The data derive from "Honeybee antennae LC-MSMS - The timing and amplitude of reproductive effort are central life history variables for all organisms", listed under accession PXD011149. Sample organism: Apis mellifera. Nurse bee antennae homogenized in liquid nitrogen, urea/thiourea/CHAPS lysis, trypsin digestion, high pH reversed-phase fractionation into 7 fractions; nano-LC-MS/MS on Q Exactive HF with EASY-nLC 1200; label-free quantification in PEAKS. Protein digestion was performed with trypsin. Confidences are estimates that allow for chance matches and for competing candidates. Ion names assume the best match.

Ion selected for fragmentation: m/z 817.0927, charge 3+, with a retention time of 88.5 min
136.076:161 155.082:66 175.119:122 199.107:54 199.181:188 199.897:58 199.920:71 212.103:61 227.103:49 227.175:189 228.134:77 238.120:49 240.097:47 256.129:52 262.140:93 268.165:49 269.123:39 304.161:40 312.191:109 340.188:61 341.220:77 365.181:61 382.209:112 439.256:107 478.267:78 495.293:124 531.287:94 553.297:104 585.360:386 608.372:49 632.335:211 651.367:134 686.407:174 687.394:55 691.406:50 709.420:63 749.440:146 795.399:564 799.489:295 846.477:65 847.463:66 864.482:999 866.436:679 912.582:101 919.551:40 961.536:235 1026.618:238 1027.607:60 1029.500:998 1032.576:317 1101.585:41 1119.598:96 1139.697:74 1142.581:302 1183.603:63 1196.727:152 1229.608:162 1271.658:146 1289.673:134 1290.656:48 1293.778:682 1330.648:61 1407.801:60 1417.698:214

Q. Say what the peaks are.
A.
175.119: y1 +R
304.161: y2 +E
531.287: y4 +NL
632.335: y5 +T
795.399: y6 +Y
866.436: y7 +A
1029.500: y8 +Y
1142.581: y9 +L
1229.608: y10 +S
1330.648: y11 +T
1417.698: y12 +S
199.107: b2 +TP
312.191: b3 +I
651.367: b6 +PEI
864.482: b8 +VN
961.536: b9 +P
1032.576: b10 +A
1119.598: b11 +S
846.477: b8-H2O
847.463: b8-NH3
1101.585: b11-H2O
1289.673: b13-H2O
1290.656: b13-NH3
212.103: internal NP
227.103: internal PE
228.134: internal NL
238.120: internal PAS-H2O
256.129: internal PAS
340.188: internal IPE
382.209: internal VNPA
439.256: internal PEIV
553.297: internal PEIVN
136.076: imm(Y)

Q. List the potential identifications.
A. TPIPEIVNPASTSLYAYTNLER, probability 99%